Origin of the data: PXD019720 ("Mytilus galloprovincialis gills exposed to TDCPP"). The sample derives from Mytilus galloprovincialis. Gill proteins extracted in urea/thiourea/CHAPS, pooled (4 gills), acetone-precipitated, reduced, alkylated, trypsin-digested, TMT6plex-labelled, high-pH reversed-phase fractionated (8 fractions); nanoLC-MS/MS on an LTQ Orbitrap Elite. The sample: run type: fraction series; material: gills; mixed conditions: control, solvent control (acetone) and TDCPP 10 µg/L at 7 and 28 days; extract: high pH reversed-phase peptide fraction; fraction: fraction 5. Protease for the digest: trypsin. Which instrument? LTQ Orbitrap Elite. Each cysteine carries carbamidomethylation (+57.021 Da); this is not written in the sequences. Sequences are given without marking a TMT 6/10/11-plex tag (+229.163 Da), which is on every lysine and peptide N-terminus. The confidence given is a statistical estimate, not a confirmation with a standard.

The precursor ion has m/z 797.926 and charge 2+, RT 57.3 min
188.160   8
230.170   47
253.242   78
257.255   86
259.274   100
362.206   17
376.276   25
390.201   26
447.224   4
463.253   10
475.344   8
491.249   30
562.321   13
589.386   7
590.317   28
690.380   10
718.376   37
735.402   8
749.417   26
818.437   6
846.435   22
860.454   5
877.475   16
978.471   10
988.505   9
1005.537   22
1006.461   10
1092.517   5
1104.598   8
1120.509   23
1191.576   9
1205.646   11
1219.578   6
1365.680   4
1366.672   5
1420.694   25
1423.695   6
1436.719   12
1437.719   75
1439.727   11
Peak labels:
376.276 → y1 +K
475.344 → y2 +V
589.386 → y3 +N
749.417 → y4 +C
877.475 → y5 +Q
1005.537 → y6 +Q
1104.598 → y7 +V
1205.646 → y8 +T
390.201 → b1 +C
491.249 → b2 +T
590.317 → b3 +V
718.376 → b4 +Q
846.435 → b5 +Q
1006.461 → b6 +C
1120.509 → b7 +N
1219.578 → b8 +V
860.454 → y5-NH3
988.505 → y6-NH3
362.206 → a1
463.253 → a2
562.321 → a3
690.380 → a4
818.437 → a5
978.471 → a6
1092.517 → a7
1191.576 → a8
230.170 → whole tag
Possible identities:
- CTVQQCNVK (prob. 0.99)
Modifications: only the fixed ones; Molecular formula: C60[13C]8H117N17[15N]2O20S2; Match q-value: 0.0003; Protein's organism: Mytilus galloprovincialis; Stretches of unproven order: none